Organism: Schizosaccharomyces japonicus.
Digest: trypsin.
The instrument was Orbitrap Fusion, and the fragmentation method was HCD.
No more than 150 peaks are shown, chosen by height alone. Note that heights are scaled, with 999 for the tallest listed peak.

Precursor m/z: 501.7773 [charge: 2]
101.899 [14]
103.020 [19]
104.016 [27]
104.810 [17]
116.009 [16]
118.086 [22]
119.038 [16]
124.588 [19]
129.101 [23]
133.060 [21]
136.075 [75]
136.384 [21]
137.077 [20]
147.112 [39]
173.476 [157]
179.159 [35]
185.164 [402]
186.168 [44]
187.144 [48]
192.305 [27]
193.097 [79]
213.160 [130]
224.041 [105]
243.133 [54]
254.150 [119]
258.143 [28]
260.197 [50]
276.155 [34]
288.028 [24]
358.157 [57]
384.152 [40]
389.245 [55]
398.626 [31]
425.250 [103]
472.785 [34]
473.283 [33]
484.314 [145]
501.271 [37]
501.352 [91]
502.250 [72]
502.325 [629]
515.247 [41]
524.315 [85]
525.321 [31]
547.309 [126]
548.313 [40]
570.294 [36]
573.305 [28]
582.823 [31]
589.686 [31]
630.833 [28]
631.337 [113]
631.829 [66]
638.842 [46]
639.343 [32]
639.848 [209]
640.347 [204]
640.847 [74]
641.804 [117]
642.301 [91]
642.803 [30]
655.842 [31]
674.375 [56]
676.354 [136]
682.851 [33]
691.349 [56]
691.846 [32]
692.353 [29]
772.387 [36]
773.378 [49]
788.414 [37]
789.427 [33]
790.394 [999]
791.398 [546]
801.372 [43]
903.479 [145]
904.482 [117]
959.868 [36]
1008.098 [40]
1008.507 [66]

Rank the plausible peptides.
VINESALEK
Reliability: confident

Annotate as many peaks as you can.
{"129.101": "y1-H2O", "147.112": "y1", "185.164": "a2", "186.168": "a2 13C", "213.160": "b2", "243.133": "internal-LE", "258.143": "y2-H2O", "276.155": "y2", "547.309": "y5", "548.313": "y5 13C", "676.354": "y6", "772.387": "y7-H2O", "790.394": "y7", "791.398": "y7 13C", "903.479": "y8", "904.482": "y8 13C"}